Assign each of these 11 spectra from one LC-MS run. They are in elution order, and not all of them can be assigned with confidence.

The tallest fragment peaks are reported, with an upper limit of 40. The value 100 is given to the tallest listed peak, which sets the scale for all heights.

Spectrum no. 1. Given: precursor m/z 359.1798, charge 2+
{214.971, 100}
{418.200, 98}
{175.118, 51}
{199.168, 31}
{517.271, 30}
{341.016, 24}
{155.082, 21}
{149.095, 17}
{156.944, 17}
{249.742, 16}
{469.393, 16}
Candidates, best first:
1. EAVGADR (95%)
Share of listed intensity explained: 43%
Bonds covered: 3 of 6
Fragment ions:
  175.12 y1
  418.20 y4
  517.27 y5

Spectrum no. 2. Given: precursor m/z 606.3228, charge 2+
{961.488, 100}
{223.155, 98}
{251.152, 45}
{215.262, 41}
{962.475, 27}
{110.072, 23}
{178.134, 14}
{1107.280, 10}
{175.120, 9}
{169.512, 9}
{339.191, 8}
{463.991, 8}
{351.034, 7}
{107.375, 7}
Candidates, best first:
1. HIPGAAGQPHAR (60%)
Fragment ions:
  110.07 imm H
  175.12 y1
  223.16 a2
  251.15 b2
  961.49 y10

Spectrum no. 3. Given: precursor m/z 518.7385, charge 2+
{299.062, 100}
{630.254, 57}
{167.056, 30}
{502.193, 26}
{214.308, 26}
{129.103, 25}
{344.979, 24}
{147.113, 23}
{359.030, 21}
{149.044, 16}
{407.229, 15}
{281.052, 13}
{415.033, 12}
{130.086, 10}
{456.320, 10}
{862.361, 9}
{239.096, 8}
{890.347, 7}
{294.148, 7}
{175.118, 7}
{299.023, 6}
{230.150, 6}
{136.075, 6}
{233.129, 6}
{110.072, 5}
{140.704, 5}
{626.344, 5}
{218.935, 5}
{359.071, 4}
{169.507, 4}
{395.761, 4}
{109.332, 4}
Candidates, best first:
1. DRDDQPYK (90%)
Share of listed intensity explained: 32%
Bonds covered: 3 of 7
Fragment ions:
  129.10 y1-H2O
  130.09 y1-NH3
  136.08 imm Y
  147.11 y1
  407.23 y3
  502.19 b4
  630.25 b5

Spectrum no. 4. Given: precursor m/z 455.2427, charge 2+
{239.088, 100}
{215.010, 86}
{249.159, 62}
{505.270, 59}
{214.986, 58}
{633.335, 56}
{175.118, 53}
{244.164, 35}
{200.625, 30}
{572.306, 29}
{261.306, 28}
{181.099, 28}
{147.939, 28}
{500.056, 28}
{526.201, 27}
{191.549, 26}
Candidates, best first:
1. LYQATSAR (90%)
Share of listed intensity explained: 31%
Bonds covered: 3 of 7
Fragment ions:
  175.12 y1
  249.16 a2
  505.27 y5
  633.34 y6

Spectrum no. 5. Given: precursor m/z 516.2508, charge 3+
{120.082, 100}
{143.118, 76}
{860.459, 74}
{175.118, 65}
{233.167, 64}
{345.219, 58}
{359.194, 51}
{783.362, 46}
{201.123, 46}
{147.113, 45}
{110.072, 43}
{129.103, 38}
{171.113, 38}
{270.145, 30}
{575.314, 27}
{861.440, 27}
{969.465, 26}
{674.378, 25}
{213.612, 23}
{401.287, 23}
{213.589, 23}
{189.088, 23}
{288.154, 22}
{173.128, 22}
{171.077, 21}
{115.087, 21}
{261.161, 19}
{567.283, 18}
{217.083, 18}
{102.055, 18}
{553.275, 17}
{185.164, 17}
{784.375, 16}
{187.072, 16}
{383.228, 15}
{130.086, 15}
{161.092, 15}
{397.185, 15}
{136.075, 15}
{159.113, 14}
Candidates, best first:
1. LFTSESVTEGHPDK (90%)
Share of listed intensity explained: 42%
Bonds covered: 6 of 13
Fragment ions:
  102.06 imm E
  110.07 imm H
  120.08 imm F
  129.10 y1-H2O
  130.09 y1-NH3
  147.11 y1
  233.17 a2
  261.16 b2
  270.15 int(SVT-H2O)
  288.15 int(SVT)
  359.19 y3
  553.28 y5
  783.36 y7
  969.47 y9

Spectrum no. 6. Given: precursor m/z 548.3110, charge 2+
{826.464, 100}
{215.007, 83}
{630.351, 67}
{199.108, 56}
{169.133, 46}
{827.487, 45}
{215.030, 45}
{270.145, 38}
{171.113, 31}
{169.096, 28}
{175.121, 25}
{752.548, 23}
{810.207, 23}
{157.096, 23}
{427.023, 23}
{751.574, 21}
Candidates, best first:
1. TPAPVAAEIAR (90%)
Share of listed intensity explained: 51%
Bonds covered: 4 of 10
Fragment ions:
  169.10 int(PA)
  171.11 a2
  175.12 y1
  199.11 b2
  270.15 b3
  630.35 y6
  826.46 y8

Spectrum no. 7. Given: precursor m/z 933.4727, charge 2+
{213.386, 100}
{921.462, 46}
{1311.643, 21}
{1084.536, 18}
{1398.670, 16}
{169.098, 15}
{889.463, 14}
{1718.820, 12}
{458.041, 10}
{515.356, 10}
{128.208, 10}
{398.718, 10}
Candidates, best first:
1. ADLPASGGLYPTANVTYR (60%)
Fragment ions:
  921.46 y8
  1084.54 y9
  1311.64 y12

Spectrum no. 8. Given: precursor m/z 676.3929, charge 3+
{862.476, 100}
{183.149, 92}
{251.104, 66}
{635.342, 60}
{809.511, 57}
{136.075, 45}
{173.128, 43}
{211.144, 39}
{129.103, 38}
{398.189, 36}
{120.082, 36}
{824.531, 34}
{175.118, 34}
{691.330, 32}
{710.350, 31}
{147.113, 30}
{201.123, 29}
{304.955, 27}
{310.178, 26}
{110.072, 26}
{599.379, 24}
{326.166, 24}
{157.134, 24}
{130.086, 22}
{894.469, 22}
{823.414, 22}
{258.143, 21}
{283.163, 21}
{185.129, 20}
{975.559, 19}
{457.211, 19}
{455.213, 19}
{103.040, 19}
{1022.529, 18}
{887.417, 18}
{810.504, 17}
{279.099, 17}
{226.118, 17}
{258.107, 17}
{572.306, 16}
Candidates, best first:
1. GRENPHILTLSPPILLEK (60%)
Fragment ions:
  110.07 imm H
  129.10 y1-H2O
  130.09 y1-NH3
  147.11 y1
  258.14 y2-H2O
  457.21 b4
  691.33 b6
  809.51 y7

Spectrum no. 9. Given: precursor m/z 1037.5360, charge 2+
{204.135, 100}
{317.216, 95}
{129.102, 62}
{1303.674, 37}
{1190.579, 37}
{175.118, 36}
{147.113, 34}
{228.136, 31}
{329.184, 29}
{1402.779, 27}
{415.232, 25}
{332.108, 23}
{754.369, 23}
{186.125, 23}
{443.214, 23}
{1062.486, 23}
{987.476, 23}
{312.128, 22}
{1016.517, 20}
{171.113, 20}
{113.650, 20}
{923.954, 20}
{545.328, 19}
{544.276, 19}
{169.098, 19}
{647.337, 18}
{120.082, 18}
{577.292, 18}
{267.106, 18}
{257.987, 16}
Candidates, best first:
1. GGTNLTQVLKDAESDEVLGK (90%)
Share of listed intensity explained: 67%
Bonds covered: 8 of 19
Fragment ions:
  129.10 y1-H2O
  147.11 y1
  171.11 int(LG)
  186.13 y2-H2O
  204.14 y2
  228.14 int(NL)
  312.13 b4-H2O
  317.22 y3
  329.18 int(TNL)
  332.11 int(ESD)
  544.28 b6
  545.33 y5
  754.37 b8-NH3
  1062.49 y10
  1190.58 y11
  1303.67 y12

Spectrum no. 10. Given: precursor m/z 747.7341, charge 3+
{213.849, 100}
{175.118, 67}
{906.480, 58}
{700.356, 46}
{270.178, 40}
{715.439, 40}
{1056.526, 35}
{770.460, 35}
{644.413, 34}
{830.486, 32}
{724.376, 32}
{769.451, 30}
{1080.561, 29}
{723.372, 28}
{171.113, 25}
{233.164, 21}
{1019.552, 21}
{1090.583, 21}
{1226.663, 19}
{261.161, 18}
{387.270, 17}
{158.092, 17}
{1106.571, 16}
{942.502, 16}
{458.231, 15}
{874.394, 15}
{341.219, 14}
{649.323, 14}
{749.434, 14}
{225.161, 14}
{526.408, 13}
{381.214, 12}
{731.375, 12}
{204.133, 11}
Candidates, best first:
1. LPAHVTSEAIAASYDAGVLTVR (90%)
Share of listed intensity explained: 40%
Bonds covered: 8 of 21
Fragment ions:
  158.09 y1-NH3
  175.12 y1
  270.18 int(GVL)
  341.22 int(AGVL)
  644.41 y6
  715.44 y7
  830.49 y8
  906.48 b9
  1019.55 b10
  1080.56 y10
  1090.58 b11

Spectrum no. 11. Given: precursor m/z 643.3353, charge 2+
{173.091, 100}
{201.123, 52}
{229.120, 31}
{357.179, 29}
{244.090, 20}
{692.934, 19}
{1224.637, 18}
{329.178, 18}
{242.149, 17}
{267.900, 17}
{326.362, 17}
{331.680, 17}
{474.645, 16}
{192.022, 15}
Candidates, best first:
1. DLSSLGAILDGAGP (60%)
Fragment ions:
  173.09 y2
  201.12 a2
  229.12 b2
  242.15 int(LGA)
  244.09 int(DGA)
  357.18 int(LDGA)

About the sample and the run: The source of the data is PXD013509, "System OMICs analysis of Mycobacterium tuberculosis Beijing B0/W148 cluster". Species: Mycobacterium tuberculosis. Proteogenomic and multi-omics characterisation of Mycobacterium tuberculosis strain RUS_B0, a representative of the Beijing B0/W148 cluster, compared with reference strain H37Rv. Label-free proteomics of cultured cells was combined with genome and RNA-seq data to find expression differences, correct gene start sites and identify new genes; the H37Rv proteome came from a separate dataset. Cells grown statically in Middlebrook 7H9 with OADC, bead-beating lysis, SDS/DTT, 1D SDS-PAGE, in-gel trypsin digestion (fractionated or total load), C18 cleanup; nano-LC C18 with Q Exactive HF, data-dependent top-25 HCD. Sample details: material: cells; medium: Middlebrook 7H9 with OADC; extract: whole-cell lysate, in-gel trypsin digest. Digested with trypsin.